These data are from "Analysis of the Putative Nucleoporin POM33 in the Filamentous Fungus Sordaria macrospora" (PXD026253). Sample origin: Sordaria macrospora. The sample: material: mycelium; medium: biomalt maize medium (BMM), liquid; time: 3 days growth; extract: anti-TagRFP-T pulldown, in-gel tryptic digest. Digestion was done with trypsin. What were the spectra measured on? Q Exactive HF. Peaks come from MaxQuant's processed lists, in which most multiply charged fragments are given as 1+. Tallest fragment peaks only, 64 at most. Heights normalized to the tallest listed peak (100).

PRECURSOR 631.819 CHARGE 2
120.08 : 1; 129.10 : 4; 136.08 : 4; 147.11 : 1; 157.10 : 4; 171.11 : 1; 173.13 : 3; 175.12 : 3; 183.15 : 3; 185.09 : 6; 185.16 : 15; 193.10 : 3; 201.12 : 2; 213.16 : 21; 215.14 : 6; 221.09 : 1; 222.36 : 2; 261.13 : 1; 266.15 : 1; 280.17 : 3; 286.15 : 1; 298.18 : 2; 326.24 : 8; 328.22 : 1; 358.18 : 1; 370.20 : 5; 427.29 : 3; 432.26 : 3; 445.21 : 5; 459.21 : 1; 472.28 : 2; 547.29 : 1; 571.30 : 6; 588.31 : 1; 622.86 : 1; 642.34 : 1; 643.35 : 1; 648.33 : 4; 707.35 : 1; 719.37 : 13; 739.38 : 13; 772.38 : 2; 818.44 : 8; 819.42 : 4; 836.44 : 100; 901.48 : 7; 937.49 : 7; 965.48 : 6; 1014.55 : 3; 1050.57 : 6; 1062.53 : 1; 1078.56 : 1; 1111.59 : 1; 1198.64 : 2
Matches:
  SPIM(ox)VATDVASR (confidence 0.90)
Mods: oxidation on M4; Elemental formula: C52H91N15O19S; Intensity explained: 22%; Bond coverage: 9 of 11; Protein: RNA helicase (SMACR_02116, A0A8S8ZMQ4); Measured neutral mass: 1261.623 Da; Residues whose order the peaks leave open: V9-S11
Identified fragments: a2 at 157.10, y1 at 175.12, b2 at 185.09, b3-H2O at 280.17, b3 at 298.18, y4 at 432.26, b4 at 445.21, y5 at 547.29, y11++ at 588.31, y6 at 648.33, y7 at 719.37, y8 at 818.44, y9-CH4SO at 901.48, y9 at 965.48, y10 at 1078.56